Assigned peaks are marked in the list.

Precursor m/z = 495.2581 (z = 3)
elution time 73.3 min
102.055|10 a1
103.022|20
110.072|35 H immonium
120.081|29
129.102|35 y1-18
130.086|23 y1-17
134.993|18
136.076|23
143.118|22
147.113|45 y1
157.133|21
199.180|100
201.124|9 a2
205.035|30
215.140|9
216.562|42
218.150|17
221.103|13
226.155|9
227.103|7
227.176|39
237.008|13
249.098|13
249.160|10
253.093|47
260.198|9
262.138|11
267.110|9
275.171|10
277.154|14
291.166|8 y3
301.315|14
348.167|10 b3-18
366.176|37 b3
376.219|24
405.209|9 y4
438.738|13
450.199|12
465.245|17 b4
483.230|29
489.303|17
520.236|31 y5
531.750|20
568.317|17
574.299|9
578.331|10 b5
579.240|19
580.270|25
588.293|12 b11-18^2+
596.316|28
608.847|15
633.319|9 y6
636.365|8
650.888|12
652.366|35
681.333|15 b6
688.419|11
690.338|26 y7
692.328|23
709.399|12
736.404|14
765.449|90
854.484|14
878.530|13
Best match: EVHVLCLGLDNSGK, secure
Elemental formula: C63H106N18O21S; Mass error: +1.6 ppm; Explained intensity: 25%; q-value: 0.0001; Protein: ADP-ribosylation factor-like protein 6 (Arl6, O88848); Residues: 17-30
Looks chimeric with: DHIVDPRDNILIECEAK (4+), giving 218.150 is y2, 253.093 is b2, 450.199 is y4, 579.240 is y5, 580.270 is b5, 692.328 is y6

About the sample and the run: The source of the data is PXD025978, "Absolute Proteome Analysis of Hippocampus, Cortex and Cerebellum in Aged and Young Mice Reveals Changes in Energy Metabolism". The biological material was derived from Mus musculus. Sample conditions: strain: C57BL/10J; extract: SDS lysate, MED FASP LysC and trypsin digest. Proteins were digested with trypsin. Setup: Q Exactive HF, HCD.